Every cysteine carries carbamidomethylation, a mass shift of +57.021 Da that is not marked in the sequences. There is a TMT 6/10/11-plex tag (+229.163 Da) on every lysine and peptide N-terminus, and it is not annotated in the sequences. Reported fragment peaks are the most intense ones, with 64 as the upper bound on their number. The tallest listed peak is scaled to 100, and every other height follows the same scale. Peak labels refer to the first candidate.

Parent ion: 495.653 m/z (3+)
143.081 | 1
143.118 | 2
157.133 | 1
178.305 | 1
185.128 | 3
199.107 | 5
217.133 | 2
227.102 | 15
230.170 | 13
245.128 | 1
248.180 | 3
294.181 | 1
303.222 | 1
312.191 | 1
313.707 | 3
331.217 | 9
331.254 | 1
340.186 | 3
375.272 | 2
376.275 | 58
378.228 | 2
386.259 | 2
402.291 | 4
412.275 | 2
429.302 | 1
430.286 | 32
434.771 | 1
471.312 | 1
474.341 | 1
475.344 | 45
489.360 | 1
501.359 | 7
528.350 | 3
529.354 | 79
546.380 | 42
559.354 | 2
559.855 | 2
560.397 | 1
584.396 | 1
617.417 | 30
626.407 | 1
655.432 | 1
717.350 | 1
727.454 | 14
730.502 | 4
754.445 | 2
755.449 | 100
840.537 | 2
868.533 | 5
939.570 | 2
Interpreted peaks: 755.449 b5 | 529.354 b3 | 376.275 y1 | 475.344 y2 | 546.380 y3 | 430.286 b2 | 617.417 y4 | 227.102 int(PE) | 727.454 a5 | 230.170 intact tag | 331.217 b1 | 501.359 a3 | 199.107 int(PE-CO) | 868.533 b6 | 402.291 a2 | 730.502 y5 | 340.186 int(PEI) | 185.128 int(IA) | 840.537 a6 | 939.570 b7 | 412.275 b2-H2O | 626.407 b4 | 157.133 int(IA-CO) | 143.081 int(AA) | 303.222 a1
Proposed peptide: TVVPEIAAVK
Match probability: 0.99
Mods: only the fixed ones; Formula: C63[13C]8H123N13[15N]2O18; Share of listed intensity explained: 92%; Bonds covered: 9 of 9; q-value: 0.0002; Taxon: Mus musculus; Measured neutral mass: 1483.937 Da; Peptide ends: one end was not made by the enzyme

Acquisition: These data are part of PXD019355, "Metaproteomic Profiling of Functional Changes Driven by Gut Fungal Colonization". This sample is of Mus musculus origin. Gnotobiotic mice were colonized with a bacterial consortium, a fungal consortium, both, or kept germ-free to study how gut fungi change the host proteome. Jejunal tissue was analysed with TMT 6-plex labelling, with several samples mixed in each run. Jejunal tissue lysed by bead-beating, trypsin digested, TMT 6-plex labelled, C18 nanoLC 120 min gradient, Orbitrap Fusion Lumos with MS2 and MS3 (SPS) acquisition. Sample conditions: material: jejunal tissue. Enzymatic digestion was performed using trypsin. Fragment spectra were generated by HCD and measured on Orbitrap Fusion Lumos.